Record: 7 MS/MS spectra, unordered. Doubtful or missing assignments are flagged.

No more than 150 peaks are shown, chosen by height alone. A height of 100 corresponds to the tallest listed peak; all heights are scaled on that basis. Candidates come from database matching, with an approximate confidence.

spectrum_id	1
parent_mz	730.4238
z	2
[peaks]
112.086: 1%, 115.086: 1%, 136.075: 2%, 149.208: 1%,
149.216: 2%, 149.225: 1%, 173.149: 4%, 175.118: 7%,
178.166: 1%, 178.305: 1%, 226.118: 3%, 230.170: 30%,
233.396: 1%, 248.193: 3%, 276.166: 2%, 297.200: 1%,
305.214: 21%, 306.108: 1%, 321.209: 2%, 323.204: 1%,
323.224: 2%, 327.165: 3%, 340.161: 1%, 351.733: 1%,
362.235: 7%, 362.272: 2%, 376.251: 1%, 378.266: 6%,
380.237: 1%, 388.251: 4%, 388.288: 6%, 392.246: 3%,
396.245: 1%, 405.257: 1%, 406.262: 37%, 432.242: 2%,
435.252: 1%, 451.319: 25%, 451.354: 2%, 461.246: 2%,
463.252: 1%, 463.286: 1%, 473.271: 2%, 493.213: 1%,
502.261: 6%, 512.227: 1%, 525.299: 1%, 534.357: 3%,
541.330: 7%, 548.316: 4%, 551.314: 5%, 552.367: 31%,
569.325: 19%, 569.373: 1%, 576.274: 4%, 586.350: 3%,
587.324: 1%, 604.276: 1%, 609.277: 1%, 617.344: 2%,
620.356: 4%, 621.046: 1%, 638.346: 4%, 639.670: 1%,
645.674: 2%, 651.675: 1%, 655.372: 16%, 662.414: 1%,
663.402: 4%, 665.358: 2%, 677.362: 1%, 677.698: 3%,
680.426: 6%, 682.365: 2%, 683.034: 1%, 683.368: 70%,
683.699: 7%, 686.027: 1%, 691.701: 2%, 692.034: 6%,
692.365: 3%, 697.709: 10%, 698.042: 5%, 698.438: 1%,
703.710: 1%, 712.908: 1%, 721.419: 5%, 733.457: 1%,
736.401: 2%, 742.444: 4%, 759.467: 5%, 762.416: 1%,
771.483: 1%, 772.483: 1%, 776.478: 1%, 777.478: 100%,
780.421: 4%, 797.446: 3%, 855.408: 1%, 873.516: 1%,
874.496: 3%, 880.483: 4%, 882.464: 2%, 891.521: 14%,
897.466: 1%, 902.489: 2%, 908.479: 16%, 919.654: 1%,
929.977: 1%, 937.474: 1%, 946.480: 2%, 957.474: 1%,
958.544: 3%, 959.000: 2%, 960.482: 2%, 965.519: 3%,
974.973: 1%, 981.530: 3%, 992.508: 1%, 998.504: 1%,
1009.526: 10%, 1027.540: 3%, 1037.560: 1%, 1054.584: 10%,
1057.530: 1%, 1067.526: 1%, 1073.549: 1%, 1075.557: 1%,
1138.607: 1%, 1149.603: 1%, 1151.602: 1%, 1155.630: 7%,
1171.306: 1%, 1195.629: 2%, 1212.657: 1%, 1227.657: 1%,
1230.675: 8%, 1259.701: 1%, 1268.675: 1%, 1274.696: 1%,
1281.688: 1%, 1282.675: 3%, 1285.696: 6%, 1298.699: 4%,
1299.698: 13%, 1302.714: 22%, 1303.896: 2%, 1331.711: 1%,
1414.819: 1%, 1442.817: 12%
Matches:
1. (tmtpro)-TYNPQTK(tmtpro) | very strong
Monoisotopic mass: 1458.8328 Da
Precursor error: +0.2 ppm
From protein: Glycogenin-1 (Gyg1, Q9R062)
Neutral mass: 1458.833 Da
Peptide ends: one end was not made by the enzyme
Residues the ladder does not order: none
Identified fragments: 136.075 imm. Y, 226.118 int. PQ, 305.214 tag ion, 327.165 int. PQT, 340.161 int. NPQ, 378.266 a1, 380.237 y4-H2O^2+, 406.262 b1, 451.319 y1, 534.357 y2-H2O, 541.330 a2, 551.314 b2-H2O, 552.367 y2, 569.325 b2, 655.372 a3, 662.414 y3-H2O, 663.402 y3-NH3, 665.358 b3-H2O, 680.426 y3, 683.368 b3, 721.419 precursor-H2O^2+, 759.467 y4-H2O, 762.416 b4-H2O, 777.478 y4, 780.421 b4, 873.516 y5-H2O, 874.496 y5-NH3, 880.483 a5, 891.521 y5, 908.479 b5, 981.530 a6, 992.508 b6-NH3, 1009.526 b6, 1037.560 y6-NH3, 1054.584 y6

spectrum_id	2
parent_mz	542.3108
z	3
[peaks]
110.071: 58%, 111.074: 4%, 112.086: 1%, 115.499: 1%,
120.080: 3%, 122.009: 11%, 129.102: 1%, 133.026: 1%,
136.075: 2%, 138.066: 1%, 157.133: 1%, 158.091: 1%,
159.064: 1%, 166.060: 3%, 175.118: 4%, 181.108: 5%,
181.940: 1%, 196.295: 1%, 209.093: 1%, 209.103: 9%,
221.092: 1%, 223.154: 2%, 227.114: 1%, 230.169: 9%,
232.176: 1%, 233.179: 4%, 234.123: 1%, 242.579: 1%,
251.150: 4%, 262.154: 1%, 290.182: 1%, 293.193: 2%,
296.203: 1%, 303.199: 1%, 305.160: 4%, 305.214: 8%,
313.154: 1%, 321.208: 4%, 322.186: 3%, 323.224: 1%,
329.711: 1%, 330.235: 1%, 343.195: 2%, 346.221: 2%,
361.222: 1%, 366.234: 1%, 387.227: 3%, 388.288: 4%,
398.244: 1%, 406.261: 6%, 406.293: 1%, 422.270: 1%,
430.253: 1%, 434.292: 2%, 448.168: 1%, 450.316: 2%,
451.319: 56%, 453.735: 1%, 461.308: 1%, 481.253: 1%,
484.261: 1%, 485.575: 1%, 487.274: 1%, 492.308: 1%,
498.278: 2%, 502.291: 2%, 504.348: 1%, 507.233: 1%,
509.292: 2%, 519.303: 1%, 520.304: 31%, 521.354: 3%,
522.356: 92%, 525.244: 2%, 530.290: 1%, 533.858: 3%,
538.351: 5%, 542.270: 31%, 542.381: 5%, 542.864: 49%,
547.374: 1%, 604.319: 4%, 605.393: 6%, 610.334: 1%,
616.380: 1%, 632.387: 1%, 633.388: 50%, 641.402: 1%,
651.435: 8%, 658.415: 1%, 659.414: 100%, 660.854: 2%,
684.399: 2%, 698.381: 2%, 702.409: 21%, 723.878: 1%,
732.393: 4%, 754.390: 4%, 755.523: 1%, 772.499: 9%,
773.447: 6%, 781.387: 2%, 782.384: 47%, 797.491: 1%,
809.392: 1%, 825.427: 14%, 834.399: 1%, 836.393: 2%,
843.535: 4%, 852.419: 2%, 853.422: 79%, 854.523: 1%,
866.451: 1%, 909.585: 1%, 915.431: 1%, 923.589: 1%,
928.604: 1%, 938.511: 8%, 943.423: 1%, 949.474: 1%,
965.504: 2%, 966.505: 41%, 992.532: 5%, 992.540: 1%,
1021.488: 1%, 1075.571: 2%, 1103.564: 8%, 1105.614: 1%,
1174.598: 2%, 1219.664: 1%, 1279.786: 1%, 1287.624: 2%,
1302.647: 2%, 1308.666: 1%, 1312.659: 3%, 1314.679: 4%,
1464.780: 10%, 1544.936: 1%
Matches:
1. [+304.2071]-TNLC[+45.9877]AIHAK[+304.2071] | strong
Neutral mass: 1623.911 Da
Identified fragments: 110.071 imm. H, 111.074 imm. H 13C, 181.108 int. HA-CO, 209.103 int. HA, 223.154 int. IH-CO, 251.150 int. IH, 305.214 tag ion, 322.186 int. AIH, 406.261 b1, 422.270 y5^2+, 434.292 y1-NH3, 448.168 int. NLC[+45.9877]A, 451.319 y1, 492.308 a2, 502.291 b2-H2O, 504.348 y2-H2O, 520.304 b2, 522.356 y2, 605.393 a3, 610.334 y8^2+, 633.388 b3, 641.402 y3-H2O, 659.414 y3, 754.390 a4, 772.499 y4, 782.384 b4, 825.427 a5, 836.393 b5-NH3, 843.535 y5, 853.422 b5, 938.511 a6, 949.474 b6-NH3, 966.505 b6, 992.532 y6, 1075.571 a7, 1103.564 b7, 1105.614 y7, 1174.598 b8, 1219.664 y8

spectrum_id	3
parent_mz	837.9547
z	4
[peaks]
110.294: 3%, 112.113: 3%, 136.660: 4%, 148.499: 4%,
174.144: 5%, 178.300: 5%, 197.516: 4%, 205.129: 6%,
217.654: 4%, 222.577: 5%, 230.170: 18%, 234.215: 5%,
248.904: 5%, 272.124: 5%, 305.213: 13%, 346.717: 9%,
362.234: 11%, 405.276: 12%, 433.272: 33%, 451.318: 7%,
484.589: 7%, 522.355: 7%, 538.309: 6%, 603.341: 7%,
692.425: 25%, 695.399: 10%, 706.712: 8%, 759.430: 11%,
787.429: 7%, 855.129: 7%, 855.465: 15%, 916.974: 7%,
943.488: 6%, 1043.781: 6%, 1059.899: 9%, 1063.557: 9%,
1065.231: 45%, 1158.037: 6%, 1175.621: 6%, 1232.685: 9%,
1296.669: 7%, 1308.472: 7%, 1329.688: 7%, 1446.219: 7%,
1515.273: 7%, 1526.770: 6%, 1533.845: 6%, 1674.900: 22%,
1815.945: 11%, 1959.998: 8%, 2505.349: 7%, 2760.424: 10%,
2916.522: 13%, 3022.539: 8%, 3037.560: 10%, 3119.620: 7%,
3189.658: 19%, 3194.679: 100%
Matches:
1. (tmtpro)-GAP(ox)GP(ox)AGP(ox)K(tmtpro)GSP(ox)GEAGRP(ox)GEAGLP(ox)GAK(tmtpro) | weak
Neutral mass: 3347.790 Da
Identified fragments: 305.213 tag ion, 346.717 y4^2+, 362.234 b1, 405.276 a2, 433.272 b2, 451.318 y1, 522.355 y2, 603.341 b4, 692.425 y4, 695.399 b9^2+, 759.430 a6, 787.429 b6, 916.974 b14^2+, 943.488 b15-H2O^2+, 1232.685 y10, 1533.845 b11, 1674.900 precursor^2+, 1815.945 y16, 1959.998 y18, 2505.349 y20, 2916.522 y25

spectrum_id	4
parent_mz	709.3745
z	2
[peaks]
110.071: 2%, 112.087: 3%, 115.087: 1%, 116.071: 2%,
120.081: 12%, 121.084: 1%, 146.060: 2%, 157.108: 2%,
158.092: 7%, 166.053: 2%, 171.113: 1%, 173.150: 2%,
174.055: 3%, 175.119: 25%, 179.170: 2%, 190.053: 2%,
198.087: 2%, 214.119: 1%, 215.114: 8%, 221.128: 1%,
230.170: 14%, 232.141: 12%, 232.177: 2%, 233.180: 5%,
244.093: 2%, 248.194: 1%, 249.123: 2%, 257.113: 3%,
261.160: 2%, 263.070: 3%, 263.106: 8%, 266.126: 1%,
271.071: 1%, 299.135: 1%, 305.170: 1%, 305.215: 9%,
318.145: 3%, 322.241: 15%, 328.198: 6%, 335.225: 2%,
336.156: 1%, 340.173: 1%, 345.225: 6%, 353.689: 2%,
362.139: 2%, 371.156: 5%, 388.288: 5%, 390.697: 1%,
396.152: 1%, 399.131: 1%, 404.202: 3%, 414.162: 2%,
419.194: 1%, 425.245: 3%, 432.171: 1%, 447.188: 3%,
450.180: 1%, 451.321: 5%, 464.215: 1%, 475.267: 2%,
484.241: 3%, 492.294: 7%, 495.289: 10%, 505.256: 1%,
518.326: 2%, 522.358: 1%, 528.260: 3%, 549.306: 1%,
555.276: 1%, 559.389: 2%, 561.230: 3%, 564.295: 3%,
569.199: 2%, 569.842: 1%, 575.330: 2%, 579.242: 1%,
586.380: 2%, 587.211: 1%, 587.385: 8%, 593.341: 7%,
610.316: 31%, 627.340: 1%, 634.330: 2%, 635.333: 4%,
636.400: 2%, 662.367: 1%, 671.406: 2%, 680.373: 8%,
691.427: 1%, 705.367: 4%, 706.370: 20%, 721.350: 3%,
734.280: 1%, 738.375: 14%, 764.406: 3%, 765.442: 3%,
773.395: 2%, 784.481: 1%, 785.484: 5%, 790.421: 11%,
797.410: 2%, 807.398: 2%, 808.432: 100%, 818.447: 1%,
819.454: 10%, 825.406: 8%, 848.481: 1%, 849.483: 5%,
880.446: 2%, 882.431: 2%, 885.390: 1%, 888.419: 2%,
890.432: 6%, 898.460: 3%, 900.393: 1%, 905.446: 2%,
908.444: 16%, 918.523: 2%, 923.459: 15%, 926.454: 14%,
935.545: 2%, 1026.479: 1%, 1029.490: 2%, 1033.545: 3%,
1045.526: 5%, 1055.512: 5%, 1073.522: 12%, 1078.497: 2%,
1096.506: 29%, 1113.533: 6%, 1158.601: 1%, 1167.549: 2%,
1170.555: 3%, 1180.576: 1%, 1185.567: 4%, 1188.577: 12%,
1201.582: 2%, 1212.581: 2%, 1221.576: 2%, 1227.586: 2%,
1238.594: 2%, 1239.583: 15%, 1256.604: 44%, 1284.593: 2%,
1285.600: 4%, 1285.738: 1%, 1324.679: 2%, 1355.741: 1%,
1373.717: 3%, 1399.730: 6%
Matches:
1. (tmtpro)-W(kyn)DQSTFIGR | moderate
2. (tmtpro)-W(kyn)DQSTFLGR | very weak
Neutral mass: 1416.734 Da
Identified fragments, taking the likeliest candidate: 112.087 imm. R-NH3, 120.081 imm. F, 121.084 imm. F 13C, 157.108 y1-H2O, 158.092 y1-NH3, 171.113 int. IG, 175.119 y1, 215.114 y2-NH3, 221.128 int. TF-CO, 232.141 y2, 244.093 int. DQ, 249.123 int. TF, 261.160 int. FI, 305.215 tag ion, 318.145 int. STF-H2O, 328.198 y3-NH3, 336.156 int. STF, 345.225 y3, 432.171 int. DQST, 464.215 int. QSTF, 475.267 y4-NH3, 492.294 y4, 495.289 b1, 575.330 y5-H2O, 593.341 y5, 610.316 b2, 662.367 y6-H2O, 680.373 y6, 721.350 b3-NH3, 738.375 b3, 790.421 y7-H2O, 797.410 a4, 807.398 b4-H2O, 808.432 y7, 825.406 b4, 898.460 a5, 905.446 y8-H2O, 908.444 b5-H2O, 923.459 y8, 926.454 b5, 1045.526 a6, 1055.512 b6-H2O, 1073.522 b6

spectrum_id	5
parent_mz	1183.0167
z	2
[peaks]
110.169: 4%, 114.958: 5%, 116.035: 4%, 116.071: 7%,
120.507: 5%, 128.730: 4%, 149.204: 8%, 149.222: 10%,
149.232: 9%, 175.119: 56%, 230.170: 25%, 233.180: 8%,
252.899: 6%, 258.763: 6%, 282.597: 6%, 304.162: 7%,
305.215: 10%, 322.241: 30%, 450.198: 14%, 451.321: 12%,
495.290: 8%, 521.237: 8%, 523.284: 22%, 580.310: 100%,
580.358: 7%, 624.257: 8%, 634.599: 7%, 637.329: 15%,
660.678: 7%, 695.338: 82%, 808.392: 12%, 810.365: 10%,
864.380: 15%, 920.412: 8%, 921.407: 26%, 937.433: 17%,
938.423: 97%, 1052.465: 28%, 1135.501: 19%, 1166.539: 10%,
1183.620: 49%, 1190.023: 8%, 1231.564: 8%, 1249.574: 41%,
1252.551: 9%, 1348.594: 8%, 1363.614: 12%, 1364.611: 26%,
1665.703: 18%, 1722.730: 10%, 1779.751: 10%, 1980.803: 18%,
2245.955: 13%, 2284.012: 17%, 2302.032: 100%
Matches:
1. (tmtpro)-W(diox)NGNEDM(ox)IDQDDLYER | strong
Monoisotopic mass: 2364.0137 Da
Precursor error: +2.2 ppm
From protein: Prenylcysteine oxidase 1 (Pcyox1, Q9CQF9)
Neutral mass: 2364.019 Da
Residues the ladder does not order: G3-N4, I8-D9, L13-Y14
Identified fragments: 175.119 y1, 304.162 y2, 305.215 tag ion, 450.198 y3-NH3, 495.290 a1, 523.284 b1, 580.310 y4, 637.329 b2, 695.338 y5, 808.392 b4, 810.365 y6, 920.412 b5-NH3, 937.433 b5, 938.423 y7, 1052.465 b6, 1135.501 b7-CH4SO, 1166.539 y9, 1249.574 y10-CH4SO, 1363.614 b9-CH4SO

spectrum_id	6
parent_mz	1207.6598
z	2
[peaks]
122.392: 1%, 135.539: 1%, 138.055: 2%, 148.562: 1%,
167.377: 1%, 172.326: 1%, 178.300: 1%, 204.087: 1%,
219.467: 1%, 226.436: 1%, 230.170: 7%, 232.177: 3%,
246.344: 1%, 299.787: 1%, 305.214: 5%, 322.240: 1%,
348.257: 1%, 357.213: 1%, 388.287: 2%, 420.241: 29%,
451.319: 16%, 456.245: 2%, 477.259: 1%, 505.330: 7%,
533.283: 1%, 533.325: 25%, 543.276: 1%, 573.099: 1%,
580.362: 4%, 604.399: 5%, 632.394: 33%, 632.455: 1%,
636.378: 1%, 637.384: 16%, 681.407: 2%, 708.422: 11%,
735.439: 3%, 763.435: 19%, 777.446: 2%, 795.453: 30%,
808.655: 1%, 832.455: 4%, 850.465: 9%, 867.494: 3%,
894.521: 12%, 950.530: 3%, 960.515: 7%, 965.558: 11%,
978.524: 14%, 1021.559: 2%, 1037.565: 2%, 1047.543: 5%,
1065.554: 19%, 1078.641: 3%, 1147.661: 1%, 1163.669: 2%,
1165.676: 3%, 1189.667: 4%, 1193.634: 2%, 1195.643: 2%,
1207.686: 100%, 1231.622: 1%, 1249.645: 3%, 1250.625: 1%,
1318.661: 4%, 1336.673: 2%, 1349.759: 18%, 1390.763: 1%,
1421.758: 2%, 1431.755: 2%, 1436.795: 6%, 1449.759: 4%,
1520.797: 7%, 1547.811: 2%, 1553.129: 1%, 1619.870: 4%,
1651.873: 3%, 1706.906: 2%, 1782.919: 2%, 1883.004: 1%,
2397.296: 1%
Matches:
1. (tmtpro)-DIVMSQSPSSLAVSAGEK(tmtpro) | moderate
Neutral mass: 2413.305 Da
Identified fragments: 305.214 tag ion, 420.241 b1, 451.319 y1, 456.245 int. PSSLA, 505.330 a2, 533.325 b2, 580.362 y2, 604.399 a3, 632.394 b3, 637.384 y3, 708.422 y4, 735.439 a4, 763.435 b4, 777.446 y5-H2O, 795.453 y5, 832.455 b5-H2O, 850.465 b5, 894.521 y6, 950.530 a6, 960.515 b6-H2O, 965.558 y7, 978.524 b6, 1037.565 a7, 1047.543 b7-H2O, 1065.554 b7, 1078.641 y8, 1147.661 y9-H2O, 1165.676 y9, 1231.622 b9-H2O, 1249.645 b9, 1318.661 b10-H2O, 1336.673 b10, 1349.759 y11, 1421.758 a11, 1431.755 b11-H2O, 1436.795 y12, 1449.759 b11, 1520.797 b12, 1547.811 y13-NH3, 1619.870 b13, 1651.873 y14, 1706.906 b14, 1782.919 y15

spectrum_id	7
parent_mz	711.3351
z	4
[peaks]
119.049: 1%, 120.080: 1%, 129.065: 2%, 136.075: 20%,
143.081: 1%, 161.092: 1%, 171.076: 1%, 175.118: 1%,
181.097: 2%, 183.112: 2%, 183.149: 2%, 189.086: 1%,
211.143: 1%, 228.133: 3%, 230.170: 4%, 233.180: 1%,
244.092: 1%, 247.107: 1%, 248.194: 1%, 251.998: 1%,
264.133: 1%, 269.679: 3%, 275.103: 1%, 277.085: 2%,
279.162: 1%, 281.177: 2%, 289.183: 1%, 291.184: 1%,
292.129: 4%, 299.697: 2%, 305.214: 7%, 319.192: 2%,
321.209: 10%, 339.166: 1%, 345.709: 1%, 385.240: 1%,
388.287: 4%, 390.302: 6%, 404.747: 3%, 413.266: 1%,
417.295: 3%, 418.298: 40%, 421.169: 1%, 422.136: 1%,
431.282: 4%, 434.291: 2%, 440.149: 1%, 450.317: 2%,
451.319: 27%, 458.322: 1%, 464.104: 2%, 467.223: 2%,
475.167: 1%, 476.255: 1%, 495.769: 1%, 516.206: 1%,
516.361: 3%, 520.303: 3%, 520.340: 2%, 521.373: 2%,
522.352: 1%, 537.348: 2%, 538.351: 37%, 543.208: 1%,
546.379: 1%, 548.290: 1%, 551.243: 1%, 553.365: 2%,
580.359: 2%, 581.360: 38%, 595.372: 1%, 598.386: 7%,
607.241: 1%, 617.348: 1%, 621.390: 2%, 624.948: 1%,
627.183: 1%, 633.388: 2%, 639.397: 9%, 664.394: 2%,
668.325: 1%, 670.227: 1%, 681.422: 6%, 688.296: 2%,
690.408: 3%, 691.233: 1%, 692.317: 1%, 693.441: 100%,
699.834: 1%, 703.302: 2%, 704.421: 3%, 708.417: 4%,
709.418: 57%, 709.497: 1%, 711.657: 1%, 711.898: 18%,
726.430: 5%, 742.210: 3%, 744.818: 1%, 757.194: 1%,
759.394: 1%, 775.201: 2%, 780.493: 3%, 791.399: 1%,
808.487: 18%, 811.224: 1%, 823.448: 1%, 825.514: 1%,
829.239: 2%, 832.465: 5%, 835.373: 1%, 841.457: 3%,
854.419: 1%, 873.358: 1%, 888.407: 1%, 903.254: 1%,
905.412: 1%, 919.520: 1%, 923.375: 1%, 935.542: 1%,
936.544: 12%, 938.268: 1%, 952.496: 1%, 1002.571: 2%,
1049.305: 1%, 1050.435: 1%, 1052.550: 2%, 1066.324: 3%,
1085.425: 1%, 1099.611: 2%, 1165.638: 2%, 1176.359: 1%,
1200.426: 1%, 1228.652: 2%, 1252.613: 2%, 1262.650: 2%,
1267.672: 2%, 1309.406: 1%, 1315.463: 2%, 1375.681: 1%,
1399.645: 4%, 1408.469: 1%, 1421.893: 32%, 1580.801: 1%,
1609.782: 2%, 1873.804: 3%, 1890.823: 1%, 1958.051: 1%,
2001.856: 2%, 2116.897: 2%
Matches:
1. (tmtpro)-LYQVQYEM(ox)PLC(mmts)DQDSTSK(tmtpro) + an aluminium ion in place of three protons (+23.958 Da) (site open) | weak
Neutral mass: 2841.311 Da
Identified fragments: 136.075 imm. Y, 161.092 int. ST-CO, 171.076 int. ST-H2O, 183.149 int. PL-CO, 189.086 int. ST, 211.143 int. PL, 228.133 int. QV, 244.092 int. DQ, 264.133 int. YQ-CO, 269.679 y2^2+, 292.129 int. YQ, 305.214 tag ion, 390.302 a1, 418.298 b1, 434.291 y1-NH3, 451.319 y1, 464.104 int. YE[+23.9581]M[+15.9949], 475.167 int. PLC[+45.9877]D, 476.255 y6-H2O^2+, 520.340 y2-H2O, 538.351 y2, 553.365 a2, 581.360 b2, 621.390 y3-H2O, 639.397 y3, 681.422 a3, 708.417 y4-H2O, 709.418 b3, 726.430 y4, 780.493 a4, 808.487 b4, 823.448 y5-H2O, 841.457 y5, 919.520 b5-NH3, 936.544 b5, 952.496 y6-NH3, 1099.611 b6, 1252.613 b7, 1399.645 b8, 1609.782 b10, 1873.804 b12, 2001.856 b13, 2116.897 b14

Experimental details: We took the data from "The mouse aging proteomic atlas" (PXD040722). The sample was sourced from Mus musculus. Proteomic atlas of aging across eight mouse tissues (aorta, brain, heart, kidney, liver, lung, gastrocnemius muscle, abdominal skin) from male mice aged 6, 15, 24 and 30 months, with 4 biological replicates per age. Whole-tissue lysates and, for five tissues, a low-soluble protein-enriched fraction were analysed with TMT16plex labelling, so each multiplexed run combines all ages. Proteolytic enzyme: trypsin. Tandem mass spectra were obtained on Orbitrap Fusion Lumos.